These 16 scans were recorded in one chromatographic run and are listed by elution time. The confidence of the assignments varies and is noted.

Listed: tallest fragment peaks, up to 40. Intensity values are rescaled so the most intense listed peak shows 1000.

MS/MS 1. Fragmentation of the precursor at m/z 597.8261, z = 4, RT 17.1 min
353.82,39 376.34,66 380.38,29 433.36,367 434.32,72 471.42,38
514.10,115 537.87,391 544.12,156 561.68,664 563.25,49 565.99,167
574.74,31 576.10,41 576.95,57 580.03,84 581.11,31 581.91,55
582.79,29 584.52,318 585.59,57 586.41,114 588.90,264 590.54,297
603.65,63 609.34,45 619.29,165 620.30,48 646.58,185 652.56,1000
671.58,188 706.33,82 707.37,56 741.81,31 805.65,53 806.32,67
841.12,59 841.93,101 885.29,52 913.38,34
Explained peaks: 376.34 [y1] | 433.36 [y2] | 619.29 [y4] | 706.33 [y5] | 353.82 [y5^2+] | 588.90 [y11^2+] | 741.81 [b10^2+] | 514.10 [b11^3+] | 537.87 [b12^3+] | 841.93 [b13^2+] | 561.68 [b13^3+] | 590.54 [b14^3+] | 913.38 [b15^2+] | 652.56 [b16^3+] | 580.03 [y11-H2O^2+] | 434.32 [y2 M+1] | 620.30 [y4 M+1]
Sequences that fit:
* [TMT6plex]-THEGAK[TMT6plex]EEAAGAASGEGK[TMT6plex] isolated at M+1, 99%
Modifications: a TMT 6/10/11-plex tag on the N-terminus, a TMT 6/10/11-plex tag on K6 and a TMT 6/10/11-plex tag on K18; Matched intensity: 66%

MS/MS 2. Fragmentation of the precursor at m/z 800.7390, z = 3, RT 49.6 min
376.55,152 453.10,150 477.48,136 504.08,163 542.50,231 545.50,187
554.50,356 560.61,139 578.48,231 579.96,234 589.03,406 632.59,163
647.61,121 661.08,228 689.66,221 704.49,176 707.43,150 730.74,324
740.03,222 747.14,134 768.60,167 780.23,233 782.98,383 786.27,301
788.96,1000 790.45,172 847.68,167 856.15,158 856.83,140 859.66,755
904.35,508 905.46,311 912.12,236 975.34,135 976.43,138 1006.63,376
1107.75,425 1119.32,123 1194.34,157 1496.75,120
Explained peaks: 376.55 [y1] | 477.48 [y2] | 578.48 [y3] | 707.43 [y4] | 790.45 [y5] | 904.35 [y6] | 453.10 [y6^2+] | 647.61 [y11^2+] | 730.74 [b5] | 859.66 [b6] | 1006.63 [b7] | 504.08 [b7^2+] | 1107.75 [b8] | 554.50 [b8^2+] | 1496.75 [b13] | 847.68 [b15^2+] | 542.50 [b3-H2O] | 589.03 [b9-H2O^2+] | 632.59 [b10-H2O^2+] | 661.08 [b11-H2O^2+] | 704.49 [b12-H2O^2+] | 740.03 [b13-H2O^2+] | 912.12 [b16^2+ or y16-H2O^2+] | 905.46 [y6 M+1]
Sequences that fit:
* [TMT6plex]-SENGLEFTSSGSANT[Dehydrated]ETTK[TMT6plex], 45%
* [TMT6plex]-SENGLEFTSSGSANTE[Dehydrated]TTK[TMT6plex], 15%
* [TMT6plex]-SENGLEFT[Dehydrated]SSGSANTETTK[TMT6plex], 10%
The site of the modification is ambiguous.

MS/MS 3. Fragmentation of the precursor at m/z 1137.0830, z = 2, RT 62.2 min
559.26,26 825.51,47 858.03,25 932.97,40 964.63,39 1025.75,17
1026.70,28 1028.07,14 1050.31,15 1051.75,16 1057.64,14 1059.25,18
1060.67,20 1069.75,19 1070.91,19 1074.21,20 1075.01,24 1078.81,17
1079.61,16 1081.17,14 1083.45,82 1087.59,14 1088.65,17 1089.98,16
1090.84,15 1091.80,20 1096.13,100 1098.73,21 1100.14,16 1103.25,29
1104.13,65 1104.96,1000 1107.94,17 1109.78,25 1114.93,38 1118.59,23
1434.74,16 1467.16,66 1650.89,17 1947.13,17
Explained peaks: 964.63 [y14^2+] | 559.26 [b3]
Sequences that fit:
* [TMT6plex]-DVDEAYM[Oxidation]NK[TMT6plex]VELESR isolated at M+1, 50%

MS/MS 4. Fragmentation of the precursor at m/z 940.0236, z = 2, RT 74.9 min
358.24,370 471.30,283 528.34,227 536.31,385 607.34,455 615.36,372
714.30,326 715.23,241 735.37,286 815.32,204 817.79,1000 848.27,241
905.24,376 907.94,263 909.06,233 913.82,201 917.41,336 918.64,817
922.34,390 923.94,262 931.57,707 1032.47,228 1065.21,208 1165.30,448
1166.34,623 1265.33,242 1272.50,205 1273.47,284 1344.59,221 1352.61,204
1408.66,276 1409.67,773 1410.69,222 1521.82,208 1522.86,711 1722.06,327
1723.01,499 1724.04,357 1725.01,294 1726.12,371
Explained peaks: 536.31 [y2] | 607.34 [y3] | 735.37 [y4] | 1408.66 [y11] | 1521.82 [y12] | 358.24 [b1] | 471.30 [b2] | 528.34 [b3] | 615.36 [b4] | 714.30 [b5] | 815.32 [b6]
Sequences that fit:
* [TMT6plex]-QIGSVTESLQAC[Carbamidomethyl]K[TMT6plex], 75%
* [TMT6plex]-QIGSVTESIQAC[Carbamidomethyl]K[TMT6plex], 20%
The I/L forms fit the peaks equally well.

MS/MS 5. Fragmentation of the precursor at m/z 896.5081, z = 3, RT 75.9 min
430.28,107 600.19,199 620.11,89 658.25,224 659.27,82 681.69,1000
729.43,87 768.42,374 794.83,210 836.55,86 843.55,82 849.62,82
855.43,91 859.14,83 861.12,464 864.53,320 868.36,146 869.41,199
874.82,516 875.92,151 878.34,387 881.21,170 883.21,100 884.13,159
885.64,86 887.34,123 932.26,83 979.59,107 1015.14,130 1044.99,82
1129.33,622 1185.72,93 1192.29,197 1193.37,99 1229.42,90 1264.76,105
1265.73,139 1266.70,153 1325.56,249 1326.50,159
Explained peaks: 658.25 [y4] | 729.43 [y5] | 620.11 [y11^2+] | 1325.56 [y12] | 1044.99 [y19^2+] | 1129.33 [y21^2+] | 1185.72 [y22^2+] | 430.28 [b2] | 681.69 [b11^2+] | 859.14 [b16^2+] | 979.59 [b18^2+] | 1015.14 [b19^2+] | 659.27 [y4 M+1] | 1326.50 [y12 M+1]
Sequences that fit:
* [TMT6plex]-SLPAPVAQRPDSPGGGLQAPGQK[TMT6plex] isolated at M+1, 90%
Modifications: a TMT 6/10/11-plex tag on the N-terminus and a TMT 6/10/11-plex tag on K23; Matched intensity: 39%

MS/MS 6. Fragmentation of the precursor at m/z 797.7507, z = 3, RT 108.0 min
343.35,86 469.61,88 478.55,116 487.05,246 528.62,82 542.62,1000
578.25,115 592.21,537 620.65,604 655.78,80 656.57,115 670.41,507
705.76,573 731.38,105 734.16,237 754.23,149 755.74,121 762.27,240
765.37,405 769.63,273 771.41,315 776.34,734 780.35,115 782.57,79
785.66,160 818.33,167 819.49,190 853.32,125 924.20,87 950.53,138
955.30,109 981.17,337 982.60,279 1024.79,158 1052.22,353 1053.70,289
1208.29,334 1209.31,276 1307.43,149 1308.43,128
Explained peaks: 754.23 [y6] | 853.32 [y7] | 924.20 [y8] | 981.17 [y9] | 1052.22 [y10] | 1208.29 [y12] | 1307.43 [y13] | 1024.79 [y20^2+] | 731.38 [b5] | 818.33 [b6] | 955.30 [b7] | 478.55 [b7^2+] | 542.62 [b8^2+] | 592.21 [b9^2+] | 620.65 [b10^2+] | 670.41 [b11^2+] | 705.76 [b12^2+] | 734.16 [b13^2+] | 769.63 [b14^2+] | 819.49 [b15^2+] | 950.53 [b17^2+] | 1209.31 [y12 M+1] | 1308.43 [y13 M+1]
Sequences that fit:
* [TMT6plex]-LPGYASHQ[Deamidated]VGVAGAVFDESTR, 80%
* [TMT6plex]-LPGYASHQVGVAGAVFDESTR isolated at M+1, 10%
Either deamidation, or the instrument picked a heavier isotope.

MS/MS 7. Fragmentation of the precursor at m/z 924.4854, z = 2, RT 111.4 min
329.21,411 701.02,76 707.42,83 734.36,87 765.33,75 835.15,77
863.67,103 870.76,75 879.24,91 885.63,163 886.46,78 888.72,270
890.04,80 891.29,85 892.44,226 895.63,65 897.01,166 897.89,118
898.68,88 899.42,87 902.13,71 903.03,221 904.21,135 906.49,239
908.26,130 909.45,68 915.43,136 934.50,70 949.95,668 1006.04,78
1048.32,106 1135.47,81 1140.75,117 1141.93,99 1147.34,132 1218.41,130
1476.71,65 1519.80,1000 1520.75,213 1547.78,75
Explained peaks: 329.21 [y3] | 701.02 [y6] | 1476.71 [y14] | 1547.78 [y15] | 734.36 [b6] | 835.15 [b7] | 934.50 [b8] | 1048.32 [b9] | 1147.34 [b10] | 1218.41 [b11] | 1519.80 [b13] | 765.33 [y15-H2O^2+] | 906.49 [a8] | 915.43 [p-H2O^2+] | 1520.75 [b13 M+1]
Sequences that fit:
* [TMT6plex]-AAGTGFTVNVAWN[Deamidated]GPR, 99%
Modifications: a TMT 6/10/11-plex tag on the N-terminus and deamidation on N13; Matched intensity: 46%

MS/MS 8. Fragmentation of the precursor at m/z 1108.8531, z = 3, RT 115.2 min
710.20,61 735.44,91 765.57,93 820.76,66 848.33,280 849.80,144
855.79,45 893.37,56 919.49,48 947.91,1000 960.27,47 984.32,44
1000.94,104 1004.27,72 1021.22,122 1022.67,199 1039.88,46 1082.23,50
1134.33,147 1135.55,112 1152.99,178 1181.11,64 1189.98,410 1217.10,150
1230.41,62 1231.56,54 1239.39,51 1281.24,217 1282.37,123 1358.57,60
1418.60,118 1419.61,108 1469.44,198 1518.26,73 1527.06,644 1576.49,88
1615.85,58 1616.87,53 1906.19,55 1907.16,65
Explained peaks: 893.37 [y7] | 1021.22 [y8] | 1134.33 [y9] | 1418.60 [y11] | 855.79 [y13^2+] | 984.32 [y16^2+] | 1189.98 [y20^2+] | 1239.39 [y21^2+] | 735.44 [b5] | 848.33 [b6] | 1358.57 [b11] | 1615.85 [b14] | 1022.67 [b17^2+] | 1152.99 [b19^2+] | 1004.27 [y8-NH3] | 919.49 [a7] | 1419.61 [y11 M+1] | 1616.87 [b14 M+1]
Sequences that fit:
* [TMT6plex]-YD[Dehydrated]GSTIVPGEQGAEYQHFIQQC[Carbamidomethyl]TDDVR, 45%
* [TMT6plex]-YDGST[Dehydrated]IVPGEQGAEYQHFIQQC[Carbamidomethyl]TDDVR, 35%
* [TMT6plex]-YDGS[Dehydrated]TIVPGEQGAEYQHFIQQC[Carbamidomethyl]TDDVR, 5%
The site of the modification is ambiguous.

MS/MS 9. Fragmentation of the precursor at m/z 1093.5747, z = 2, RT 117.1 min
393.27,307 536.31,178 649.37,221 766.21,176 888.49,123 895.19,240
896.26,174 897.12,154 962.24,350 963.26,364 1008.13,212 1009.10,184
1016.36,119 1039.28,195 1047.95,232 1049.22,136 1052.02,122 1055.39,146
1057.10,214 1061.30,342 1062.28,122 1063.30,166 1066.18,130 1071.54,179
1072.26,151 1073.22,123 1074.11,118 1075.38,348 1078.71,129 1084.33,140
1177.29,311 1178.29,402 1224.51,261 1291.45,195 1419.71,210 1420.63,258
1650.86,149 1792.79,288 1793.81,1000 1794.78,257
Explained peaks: 536.31 [y2] | 649.37 [y3] | 962.24 [y6] | 1177.29 [y8] | 1419.71 [y10] | 1792.79 [y13] | 393.27 [b1] | 766.21 [b4] | 895.19 [b5] | 1008.13 [b6] | 896.26 [b5 M+1]
Sequences that fit:
* [TMT6plex]-YPFEELSQGQQLC[Carbamidomethyl]K[TMT6plex] isolated at M+1, 45%
* [TMT6plex]-YPFEELSQ[Deamidated]GQQLC[Carbamidomethyl]K[TMT6plex], 45%
* [TMT6plex]-YPFEELSQGQQ[Deamidated]LC[Carbamidomethyl]K[TMT6plex], 5%
Either deamidation, or the instrument picked a heavier isotope.

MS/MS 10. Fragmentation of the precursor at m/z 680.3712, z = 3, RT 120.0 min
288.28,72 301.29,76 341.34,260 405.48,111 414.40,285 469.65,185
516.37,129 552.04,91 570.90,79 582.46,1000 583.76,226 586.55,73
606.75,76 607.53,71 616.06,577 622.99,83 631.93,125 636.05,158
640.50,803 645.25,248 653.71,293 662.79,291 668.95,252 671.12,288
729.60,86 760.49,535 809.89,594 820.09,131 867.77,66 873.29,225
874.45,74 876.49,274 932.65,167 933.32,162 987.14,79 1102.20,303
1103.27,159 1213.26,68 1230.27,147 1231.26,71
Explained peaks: 288.28 [y2] | 516.37 [y4] | 645.25 [y5] | 760.49 [y6] | 873.29 [y7] | 552.04 [y9^2+] | 616.06 [y10^2+] | 729.60 [y12^2+] | 301.29 [b1] | 414.40 [b2] | 582.46 [b4] | 341.34 [b5^2+] | 405.48 [b6^2+] | 583.76 [b9^2+] | 640.50 [b10^2+] | 820.09 [b13^2+] | 876.49 [b14^2+] | 933.32 [b15^2+] | 606.75 [y10-H2O^2+] | 671.12 [y11-H2O^2+] | 867.77 [b14-H2O^2+] | 874.45 [y7 M+1]
Sequences that fit:
* [TMT6plex]-ALPAVQQN[Deamidated]NLDEDLIR, 55%
* [TMT6plex]-ALPAVQQNN[Deamidated]LDEDLIR, 30%
* [TMT6plex]-ALPAVQQ[Deamidated]NNLDEDLIR, 10%
The site of the modification is ambiguous.

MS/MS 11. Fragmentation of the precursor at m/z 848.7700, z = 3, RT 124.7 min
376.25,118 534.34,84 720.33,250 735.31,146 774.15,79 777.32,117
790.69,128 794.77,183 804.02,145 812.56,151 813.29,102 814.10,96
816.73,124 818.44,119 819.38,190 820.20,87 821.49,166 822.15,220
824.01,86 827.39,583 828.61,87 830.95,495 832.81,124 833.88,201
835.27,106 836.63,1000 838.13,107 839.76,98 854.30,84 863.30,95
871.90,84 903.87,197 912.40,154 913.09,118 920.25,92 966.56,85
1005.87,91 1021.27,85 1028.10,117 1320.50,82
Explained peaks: 376.25 [y1] | 534.34 [y3] | 720.33 [y4] | 819.38 [y5] | 920.25 [y6] | 1028.10 [y16^2+] | 777.32 [b11^2+] | 813.29 [b12^2+] | 863.30 [b13^2+] | 913.09 [b14^2+] | 1005.87 [b15^2+] | 804.02 [b12-H2O^2+] | 854.30 [b13-H2O^2+] | 903.87 [b14-H2O^2+] | 820.20 [y5 M+1]
Sequences that fit:
* [TMT6plex]-LFTAHN[Deamidated]NM[Oxidation]TNYATVWASK[TMT6plex], 35%
* [TMT6plex]-LFTAHNNM[Oxidation]TN[Deamidated]YATVWASK[TMT6plex], 30%
* [TMT6plex]-LFTAHNN[Deamidated]M[Oxidation]TNYATVWASK[TMT6plex], 15%
The site of the modification is ambiguous.

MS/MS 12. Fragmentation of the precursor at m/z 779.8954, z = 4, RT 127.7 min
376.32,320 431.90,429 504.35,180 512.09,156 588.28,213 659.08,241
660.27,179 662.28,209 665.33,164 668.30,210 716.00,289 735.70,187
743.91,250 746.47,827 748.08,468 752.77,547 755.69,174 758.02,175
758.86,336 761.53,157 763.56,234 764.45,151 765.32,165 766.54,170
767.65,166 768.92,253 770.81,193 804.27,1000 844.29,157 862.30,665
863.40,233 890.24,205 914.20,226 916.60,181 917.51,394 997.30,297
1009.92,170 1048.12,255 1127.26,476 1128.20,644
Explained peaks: 376.32 [y1] | 504.35 [y2] | 765.32 [y4] | 862.30 [y5] | 431.90 [y5^2+] | 512.09 [y6^2+] | 755.69 [y10^2+] | 804.27 [b10^2+] | 997.30 [b13^2+] | 1127.26 [b15^2+] | 746.47 [b9^2+ or y10-H2O^2+] | 863.40 [y5 M+1]
Sequences that fit:
* [TMT6plex]-VFEK[TMT6plex]DFGPIDPEC[Carbamidomethyl]TC[Carbamidomethyl]PTC[Carbamidomethyl]QK[TMT6plex] isolated at M+1, 99%
Modifications: a TMT 6/10/11-plex tag on the N-terminus, a TMT 6/10/11-plex tag on K4, carbamidomethylation on C13, carbamidomethylation on C15, carbamidomethylation on C18 and a TMT 6/10/11-plex tag on K20; Matched intensity: 41%

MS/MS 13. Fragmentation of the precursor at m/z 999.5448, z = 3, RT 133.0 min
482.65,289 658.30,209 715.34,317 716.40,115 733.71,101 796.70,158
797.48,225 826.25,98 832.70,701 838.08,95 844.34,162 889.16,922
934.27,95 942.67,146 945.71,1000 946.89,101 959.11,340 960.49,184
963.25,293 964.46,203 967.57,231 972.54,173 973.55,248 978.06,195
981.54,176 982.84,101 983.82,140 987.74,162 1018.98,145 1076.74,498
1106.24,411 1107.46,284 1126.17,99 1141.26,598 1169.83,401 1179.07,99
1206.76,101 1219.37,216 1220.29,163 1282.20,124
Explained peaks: 658.30 [y4] | 715.34 [y5] | 844.34 [y6] | 959.11 [y7] | 1106.24 [y8] | 1219.37 [y9] | 963.25 [b4] | 796.70 [b9^2+] | 832.70 [b10^2+] | 889.16 [b11^2+] | 945.71 [b12^2+] | 1018.98 [b13^2+] | 1076.74 [b14^2+] | 1141.26 [b15^2+] | 1169.83 [b16^2+] | 1282.20 [b18^2+] | 826.25 [y6-H2O] | 716.40 [y5 M+1] | 1220.29 [y9 M+1]
Sequences that fit:
* [TMT6plex]-K[TMT6plex]TC[Carbamidomethyl]DPLYQQALLFDEGPQGK[TMT6plex] isolated at M+1, 99%
Modifications: a TMT 6/10/11-plex tag on the N-terminus, a TMT 6/10/11-plex tag on K1, carbamidomethylation on C3 and a TMT 6/10/11-plex tag on K20; Matched intensity: 67%

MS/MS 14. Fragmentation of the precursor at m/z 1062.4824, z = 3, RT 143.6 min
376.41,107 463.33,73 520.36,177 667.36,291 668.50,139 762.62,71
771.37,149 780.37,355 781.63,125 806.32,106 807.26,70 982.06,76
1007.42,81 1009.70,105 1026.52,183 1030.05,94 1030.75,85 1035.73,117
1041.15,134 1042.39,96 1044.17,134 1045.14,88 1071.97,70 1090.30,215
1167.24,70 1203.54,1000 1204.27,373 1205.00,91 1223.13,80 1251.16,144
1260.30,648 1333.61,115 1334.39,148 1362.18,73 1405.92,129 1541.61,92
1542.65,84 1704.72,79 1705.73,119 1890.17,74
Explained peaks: 376.41 [y1] | 463.33 [y2] | 520.36 [y3] | 667.36 [y4] | 780.37 [y5] | 1007.42 [y7] | 1541.61 [b10] | 771.37 [b10^2+] | 1704.72 [b11] | 1009.70 [b14^2+] | 1203.54 [b17^2+] | 1260.30 [b18^2+] | 1333.61 [b19^2+] | 1405.92 [b21^2+] | 762.62 [y5-H2O] | 1251.16 [b18-H2O^2+] | 1090.30 [b7 or b15^2+] | 668.50 [y4 M+1] | 1542.65 [b10 M+1]
Sequences that fit:
* [TMT6plex]-AYC[Carbamidomethyl]YN[Deamidated]GMC[Carbamidomethyl]QYYDAQC[Carbamidomethyl]QVIFGSK[TMT6plex], 80%

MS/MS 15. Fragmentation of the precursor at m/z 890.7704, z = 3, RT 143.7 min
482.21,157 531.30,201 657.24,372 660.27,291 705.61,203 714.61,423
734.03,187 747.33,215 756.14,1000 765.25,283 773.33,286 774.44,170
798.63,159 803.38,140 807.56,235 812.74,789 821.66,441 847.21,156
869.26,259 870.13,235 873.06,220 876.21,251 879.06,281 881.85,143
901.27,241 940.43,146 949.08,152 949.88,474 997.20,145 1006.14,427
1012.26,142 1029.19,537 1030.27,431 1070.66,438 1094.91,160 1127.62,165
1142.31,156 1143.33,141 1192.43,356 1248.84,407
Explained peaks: 531.30 [y4] | 660.27 [y5] | 773.33 [y6] | 901.27 [y7] | 1029.19 [y8] | 1142.31 [y9] | 869.26 [y14^2+] | 1094.91 [y18^2+] | 482.21 [b2] | 847.21 [b5] | 657.24 [b9^2+] | 714.61 [b10^2+] | 765.25 [b11^2+] | 821.66 [b12^2+] | 949.88 [b14^2+] | 1006.14 [b15^2+] | 1070.66 [b16^2+] | 1127.62 [b17^2+] | 1192.43 [b18^2+] | 1248.84 [b19^2+] | 940.43 [b14-H2O^2+] | 997.20 [b15-H2O^2+] | 774.44 [y6 M+1] | 1030.27 [y8 M+1] | 1143.33 [y9 M+1]
Sequences that fit:
* [TMT6plex]-HN[Deamidated]HDLSSYQDTIQQLENELR, 90%
Modifications: a TMT 6/10/11-plex tag on the N-terminus and deamidation on N2; Matched intensity: 63%

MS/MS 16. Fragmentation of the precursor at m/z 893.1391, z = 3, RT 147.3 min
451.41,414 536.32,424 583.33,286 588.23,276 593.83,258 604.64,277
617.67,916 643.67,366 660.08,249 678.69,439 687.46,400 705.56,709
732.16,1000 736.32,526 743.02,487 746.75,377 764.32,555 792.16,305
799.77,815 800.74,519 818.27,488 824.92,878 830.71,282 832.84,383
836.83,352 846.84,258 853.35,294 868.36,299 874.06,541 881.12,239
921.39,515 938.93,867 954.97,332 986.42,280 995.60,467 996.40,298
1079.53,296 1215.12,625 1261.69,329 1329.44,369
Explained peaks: 588.23 [y6] | 687.46 [y7] | 764.32 [b5] | 451.41 [b6^2+] | 536.32 [b8^2+] | 732.16 [b11^2+] | 824.92 [b13^2+] | 938.93 [b15^2+] | 995.60 [b16^2+] | 1079.53 [b18-H2O^2+]
Sequences that fit:
* [TMT6plex]-AVC[Carbamidomethyl]GFHLGYLDGEVELVSGVVAR isolated at M+1, 99%
Modifications: a TMT 6/10/11-plex tag on the N-terminus and carbamidomethylation on C3; Matched intensity: 31%

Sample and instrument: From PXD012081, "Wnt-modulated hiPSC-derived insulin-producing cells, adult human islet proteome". The sample was sourced from Homo sapiens. Enzymatic digestion was performed using trypsin. Precursors were fragmented using CID; instrument: Orbitrap Fusion. Fragment masses are of low resolution, good to about 0.5 m/z.